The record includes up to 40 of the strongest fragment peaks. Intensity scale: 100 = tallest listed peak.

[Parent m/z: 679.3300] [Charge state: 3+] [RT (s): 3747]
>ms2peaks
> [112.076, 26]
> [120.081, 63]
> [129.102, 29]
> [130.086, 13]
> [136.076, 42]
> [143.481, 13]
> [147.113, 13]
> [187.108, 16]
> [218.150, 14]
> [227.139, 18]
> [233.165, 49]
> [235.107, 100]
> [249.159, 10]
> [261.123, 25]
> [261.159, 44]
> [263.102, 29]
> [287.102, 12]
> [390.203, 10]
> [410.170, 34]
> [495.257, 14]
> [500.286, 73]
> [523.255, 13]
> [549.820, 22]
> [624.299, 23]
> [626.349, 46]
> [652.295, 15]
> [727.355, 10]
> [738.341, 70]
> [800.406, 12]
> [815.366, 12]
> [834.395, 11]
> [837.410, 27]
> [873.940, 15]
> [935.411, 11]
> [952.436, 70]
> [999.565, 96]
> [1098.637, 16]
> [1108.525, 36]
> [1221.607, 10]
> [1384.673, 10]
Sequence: DFFIEYLK[+27.9949]DVNENYAK (90%)
Molecular formula: C95H134N20O30
Calculated mass: 2034.9575 Da
Error: +5.2 ppm
Share of listed intensity explained: 64%
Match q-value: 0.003
From protein: Zinc finger protein sdc-3 (sdc-3, P34706)
Location: 2019-2034
Order taken from the database: D1-F2, N13-Y14
Marked peaks:
235.107	a2
952.436	y8
738.341	y6
120.081	imm(F)
233.165	internal-FI-CO
261.159	internal-FI
136.076	imm(Y)
1108.525	y9
410.170	b3
263.102	b2
129.102	y1-H2O
837.410	y7
624.299	y5
652.295	b5
218.150	y2
495.257	y4
147.113	y1
130.086	y1-NH3
523.255	b4
815.366	b6
935.411	y8-NH3
390.203	internal-FIE
1384.673	y11
1221.607	y10

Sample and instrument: Species of origin: Caenorhabditis elegans. The study asks how the C. elegans dosage compensation condensin IDC is recruited to the X chromosomes and identifies SDC-3 as an adaptor binding the DPY-27 elbow. Purified recombinant condensin IDC subcomplexes and SDC-3 fragments were cross-linked with BS3 and analysed by cross-linking mass spectrometry to support cryo-EM structural modelling. Protein digestion was performed with trypsin. The measurements were made on Orbitrap Ascend.